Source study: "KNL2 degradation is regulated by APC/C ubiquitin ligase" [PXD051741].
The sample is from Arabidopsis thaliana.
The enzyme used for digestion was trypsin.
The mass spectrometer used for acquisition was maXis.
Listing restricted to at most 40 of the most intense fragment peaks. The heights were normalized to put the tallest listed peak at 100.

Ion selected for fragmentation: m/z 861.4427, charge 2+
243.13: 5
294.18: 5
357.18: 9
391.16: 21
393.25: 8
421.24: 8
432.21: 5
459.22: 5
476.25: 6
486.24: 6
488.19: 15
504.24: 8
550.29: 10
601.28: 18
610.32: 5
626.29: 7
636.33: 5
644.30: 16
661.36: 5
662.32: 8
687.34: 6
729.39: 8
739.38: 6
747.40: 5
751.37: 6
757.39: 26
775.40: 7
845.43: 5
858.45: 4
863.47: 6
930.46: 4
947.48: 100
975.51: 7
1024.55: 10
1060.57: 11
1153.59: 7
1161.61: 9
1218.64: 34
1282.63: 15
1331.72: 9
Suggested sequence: FGGELGTIPVDDFINK
Conf.: strong
Formula: C79H120N18O25 | Precursor error: +2.1 ppm | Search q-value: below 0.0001 | Measured neutral mass: 1720.871 Da
Annotated peaks: {"947.48": "y8", "1218.64": "y11", "757.39": "b8-H2O", "391.16": "b4", "644.30": "b7-H2O", "1060.57": "y9", "1161.61": "y10", "1331.72": "y12", "357.18": "internal-GGEL", "662.32": "b7", "504.24": "b5", "775.40": "b8", "476.25": "a5", "751.37": "y6", "687.34": "internal-PVDDFI", "486.24": "b5-H2O", "243.13": "internal-EL", "747.40": "a8", "636.33": "y5", "930.46": "y8-NH3"}